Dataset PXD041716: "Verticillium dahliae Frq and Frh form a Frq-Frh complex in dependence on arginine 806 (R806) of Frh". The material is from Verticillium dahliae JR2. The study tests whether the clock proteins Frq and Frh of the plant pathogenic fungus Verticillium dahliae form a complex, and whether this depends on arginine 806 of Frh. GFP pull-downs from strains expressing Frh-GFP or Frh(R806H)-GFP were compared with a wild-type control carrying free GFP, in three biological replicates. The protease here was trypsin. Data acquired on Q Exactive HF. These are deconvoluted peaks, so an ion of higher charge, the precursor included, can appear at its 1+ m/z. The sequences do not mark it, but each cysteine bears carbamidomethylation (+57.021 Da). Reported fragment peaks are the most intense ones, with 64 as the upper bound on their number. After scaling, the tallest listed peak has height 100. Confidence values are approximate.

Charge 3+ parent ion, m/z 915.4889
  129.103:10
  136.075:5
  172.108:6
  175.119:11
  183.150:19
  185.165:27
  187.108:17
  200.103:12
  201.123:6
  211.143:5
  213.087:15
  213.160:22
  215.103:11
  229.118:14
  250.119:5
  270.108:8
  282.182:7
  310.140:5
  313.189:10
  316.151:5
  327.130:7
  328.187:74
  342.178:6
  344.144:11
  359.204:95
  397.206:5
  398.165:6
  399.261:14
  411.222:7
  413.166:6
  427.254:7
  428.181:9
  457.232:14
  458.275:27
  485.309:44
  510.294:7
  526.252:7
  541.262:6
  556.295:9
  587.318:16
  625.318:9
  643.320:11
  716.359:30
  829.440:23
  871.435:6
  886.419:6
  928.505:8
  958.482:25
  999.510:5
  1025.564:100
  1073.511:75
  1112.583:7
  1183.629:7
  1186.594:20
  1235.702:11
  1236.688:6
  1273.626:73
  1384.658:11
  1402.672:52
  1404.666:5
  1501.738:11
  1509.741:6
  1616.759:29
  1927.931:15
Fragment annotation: y5 at 485.309, y9 at 928.505, y10 at 1025.564, y12 at 1235.702, b9 at 886.419, b10 at 999.510, b11 at 1112.583, b12 at 1183.629, b16 at 1509.741, y1-H2O at 129.103
Best hit: AGINDDKATLLAGGPDPIPSNELPAGLK
Confidence in the match: probable, 90%
PTMs: none; Molecular formula: C120H198N32O41; Calculated mass: 2743.4392 Da; Precursor error: +2.1 ppm; Share of listed intensity explained: 18%; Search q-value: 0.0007; Species: Verticillium dahliae; Observed mass: 2743.445 Da